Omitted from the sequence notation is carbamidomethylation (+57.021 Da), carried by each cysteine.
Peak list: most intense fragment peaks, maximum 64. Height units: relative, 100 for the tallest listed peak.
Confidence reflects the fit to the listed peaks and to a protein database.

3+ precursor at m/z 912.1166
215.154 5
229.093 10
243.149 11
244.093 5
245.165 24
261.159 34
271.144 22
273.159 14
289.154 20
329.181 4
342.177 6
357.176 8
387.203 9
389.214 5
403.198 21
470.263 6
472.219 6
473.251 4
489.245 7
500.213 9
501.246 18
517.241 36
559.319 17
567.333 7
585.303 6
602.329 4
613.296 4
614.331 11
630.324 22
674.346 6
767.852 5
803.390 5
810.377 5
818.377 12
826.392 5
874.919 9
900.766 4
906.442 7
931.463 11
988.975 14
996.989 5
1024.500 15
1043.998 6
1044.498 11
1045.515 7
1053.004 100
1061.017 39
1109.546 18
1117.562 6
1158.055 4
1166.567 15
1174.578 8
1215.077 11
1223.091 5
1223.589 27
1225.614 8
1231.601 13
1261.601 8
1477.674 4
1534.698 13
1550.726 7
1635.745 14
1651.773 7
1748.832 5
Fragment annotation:
y2 +NK	261.16
y3 +Q	389.21
y5 +GL	559.32
y6 +D	674.35
y7 +E	803.39
y10 +ENK	1174.58
y11 +S	1261.60
y13 +SE	1477.67
y14 +G	1534.70
y14++	767.85
y15 +T	1635.75
y15++	818.38
y16 +L	1748.83
y16++	874.92
y17++ +L	931.46
y18++ +D	988.98
y19++ +A	1024.50
y20++ +G	1053.00
y21++ +I	1109.55
y22++ +N	1166.57
y23++ +N	1223.59
b2 +(ac)-VF	289.15
b3 +N	403.20
b4 +N	517.24
b5 +I	630.32
y20-H2O++	1044.00
y20-NH3++	1044.50
y22-NH3++	1158.06
y23-NH3++	1215.08
b2-H2O	271.14
b4-NH3	500.21
b5-NH3	613.30
a4	489.25
a5	602.33
p-NH3+++	906.44
int NN	229.09
int EN	244.09
int NNI	342.18
int IGAD	357.18
Proposed peptide: (ac)-VFNNIGADLLTGSESENKEDGLQNK - 0.99
Mods: acetylation on the N-terminus
Precursor mass error: +6.8 ppm
Intensity explained: 70%
Bonds covered: 18 of 24
Species: Homo sapiens
Precursor neutral mass: 2733.328 Da

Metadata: Taxonomy: Homo sapiens. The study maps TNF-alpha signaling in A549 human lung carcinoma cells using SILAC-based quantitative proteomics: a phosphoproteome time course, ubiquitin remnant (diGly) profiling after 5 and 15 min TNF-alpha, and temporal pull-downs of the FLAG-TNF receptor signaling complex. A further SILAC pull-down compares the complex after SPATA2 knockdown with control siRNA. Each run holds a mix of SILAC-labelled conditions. The sample: strain: A549; material: cells; treatment: TNF-alpha; extract: FLAG-TNF receptor complex pull-down, in-gel digestion; method: SILAC labelling; fraction: 3. Proteins were cut into peptides with trypsin. Fragmentation was done with HCD.